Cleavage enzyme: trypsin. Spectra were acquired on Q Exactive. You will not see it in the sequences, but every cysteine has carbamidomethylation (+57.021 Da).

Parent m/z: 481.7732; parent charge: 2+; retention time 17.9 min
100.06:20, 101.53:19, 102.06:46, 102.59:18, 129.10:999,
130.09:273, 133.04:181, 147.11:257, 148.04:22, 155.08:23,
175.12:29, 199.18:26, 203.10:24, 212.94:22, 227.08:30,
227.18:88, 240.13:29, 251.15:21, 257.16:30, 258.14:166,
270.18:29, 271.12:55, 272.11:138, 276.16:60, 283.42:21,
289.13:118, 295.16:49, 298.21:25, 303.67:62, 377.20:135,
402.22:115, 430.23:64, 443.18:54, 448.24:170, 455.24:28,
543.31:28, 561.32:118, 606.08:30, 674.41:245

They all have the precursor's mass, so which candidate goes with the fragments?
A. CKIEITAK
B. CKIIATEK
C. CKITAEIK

B, that is, CKIIATEK. The number of matched b and y ions is 5 for A, 8 for B and 5 for C.

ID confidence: near certain
Identified fragments: immonium E = 102.06 | y1-18 = 129.10 | y1-17 = 130.09 | a1 = 133.04 | y1 = 147.11 | internal II-28 = 199.18 | internal II = 227.18 | y2-18 = 258.14 | b2-18 = 271.12 | b2-17 = 272.11 | y2 = 276.16 | b2 = 289.13 | internal IIA = 298.21 | y3 = 377.20 | b3 = 402.22 | y4-18 = 430.23 | y4 = 448.24 | y5-18 = 543.31 | y5 = 561.32 | y6 = 674.41